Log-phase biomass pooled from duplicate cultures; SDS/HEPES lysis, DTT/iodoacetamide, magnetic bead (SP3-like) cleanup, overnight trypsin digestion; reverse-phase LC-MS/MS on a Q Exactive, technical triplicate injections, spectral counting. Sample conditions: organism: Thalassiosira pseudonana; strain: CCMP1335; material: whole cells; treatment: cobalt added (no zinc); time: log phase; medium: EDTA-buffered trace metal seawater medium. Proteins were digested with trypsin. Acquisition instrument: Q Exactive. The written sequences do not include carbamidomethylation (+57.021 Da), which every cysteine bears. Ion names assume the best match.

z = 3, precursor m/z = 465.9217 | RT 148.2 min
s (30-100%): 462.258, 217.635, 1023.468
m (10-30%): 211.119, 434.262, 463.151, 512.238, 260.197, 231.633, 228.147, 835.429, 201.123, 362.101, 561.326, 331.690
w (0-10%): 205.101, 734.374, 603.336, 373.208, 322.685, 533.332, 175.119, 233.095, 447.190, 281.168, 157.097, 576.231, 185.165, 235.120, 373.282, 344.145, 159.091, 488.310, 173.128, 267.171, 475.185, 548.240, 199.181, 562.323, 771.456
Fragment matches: 173.128 [int. VT-CO], 201.123 [int. VT], 205.101 [int. TM-CO], 211.119 [b2-NH3], 228.147 [b2], 231.633 [b4++], 233.095 [int. TM], 235.120 [int. PH], 260.197 [y2], 281.168 [b5++], 322.685 [b6-H2O++], 331.690 [b6++], 344.145 [int. DDI], 362.101 [int. MDD], 373.282 [y3], 434.262 [a4], 447.190 [int. VTMD], 462.258 [b4], 463.151 [int. TMDD], 475.185 [int. MDDI], 488.310 [y4], 512.238 [b9++], 533.332 [a5], 561.326 [b5], 603.336 [y5], 734.374 [y6], 835.429 [y7], 1023.468 [b9]
Sequence: ARPHVTMDDIIK - 0.90
Chemical formula: C60H102N18O18S | Calculated mass: 1394.7340 Da | Precursor mass error: +6.6 ppm | Measured neutral mass: 1394.743 Da | Order not fixed by the main ion series: A1-R2, P3-H4, I11-K12